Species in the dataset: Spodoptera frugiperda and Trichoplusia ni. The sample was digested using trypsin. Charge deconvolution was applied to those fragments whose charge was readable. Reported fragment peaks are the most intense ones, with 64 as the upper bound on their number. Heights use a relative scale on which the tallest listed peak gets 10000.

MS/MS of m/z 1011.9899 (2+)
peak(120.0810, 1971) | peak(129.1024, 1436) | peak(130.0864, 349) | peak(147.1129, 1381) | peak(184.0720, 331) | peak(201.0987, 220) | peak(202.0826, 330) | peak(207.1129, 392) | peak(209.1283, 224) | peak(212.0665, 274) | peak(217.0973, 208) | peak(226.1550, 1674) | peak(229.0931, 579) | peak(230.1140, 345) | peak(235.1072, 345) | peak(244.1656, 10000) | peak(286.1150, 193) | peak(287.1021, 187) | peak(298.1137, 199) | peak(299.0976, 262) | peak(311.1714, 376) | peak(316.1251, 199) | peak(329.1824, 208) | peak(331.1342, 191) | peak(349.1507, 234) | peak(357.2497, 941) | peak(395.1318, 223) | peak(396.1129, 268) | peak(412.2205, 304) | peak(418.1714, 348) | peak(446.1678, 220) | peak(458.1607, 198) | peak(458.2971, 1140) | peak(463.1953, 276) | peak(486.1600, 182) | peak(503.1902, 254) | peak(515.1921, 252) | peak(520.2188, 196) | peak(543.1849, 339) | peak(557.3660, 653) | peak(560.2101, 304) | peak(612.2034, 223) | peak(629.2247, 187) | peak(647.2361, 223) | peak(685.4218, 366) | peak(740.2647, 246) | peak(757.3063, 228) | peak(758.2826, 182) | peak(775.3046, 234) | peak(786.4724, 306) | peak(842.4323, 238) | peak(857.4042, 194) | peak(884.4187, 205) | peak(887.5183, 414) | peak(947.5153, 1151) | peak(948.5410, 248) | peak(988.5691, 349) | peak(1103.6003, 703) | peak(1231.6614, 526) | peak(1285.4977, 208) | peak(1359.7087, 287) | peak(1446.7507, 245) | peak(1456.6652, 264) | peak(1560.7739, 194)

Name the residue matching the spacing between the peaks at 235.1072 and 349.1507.
The distance between the peaks is 114.0435, which fits the residue mass of asparagine (N), 114.0429.

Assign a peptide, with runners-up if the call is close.
FSNNGGSQQDTTTQVTIPK 99%

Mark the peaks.
mz,ion
147.1129,y1+
244.1656,y2+
357.2497,y3+
458.2971,y4+
557.3660,y5+
685.4218,y6+
786.4724,y7+
887.5183,y8+
988.5691,y9+
1103.6003,y10+
1231.6614,y11+
1359.7087,y12+
1446.7507,y13+
1560.7739,y15+
235.1072,b2+
349.1507,b3+
463.1953,b4+
520.2188,b5+
129.1024,y1-H2O+
130.0864,y1-NH3+
226.1550,y2-H2O+
217.0973,b2-H2O+
446.1678,b4-NH3+
503.1902,b5-NH3+
560.2101,b6-NH3+
647.2361,b7-NH3+
775.3046,b8-NH3+
207.1129,a2+
184.0720,internal-SN-H2O
201.0987,internal-NN-CO
202.0826,internal-SN
229.0931,internal-NN
230.1140,internal-TQ
286.1150,internal-NNG
298.1137,internal-SNN-H2O
311.1714,internal-TQV-H2O
316.1251,internal-SNN
329.1824,internal-TQV
120.0810,imm(F)

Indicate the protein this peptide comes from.
SFRICE_001523 (SFRICE_001523, A0A2H1VGH6, Spodoptera frugiperda), residues 350 to 368; it is shared, with other genes numbering 1.

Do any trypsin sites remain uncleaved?
There are none.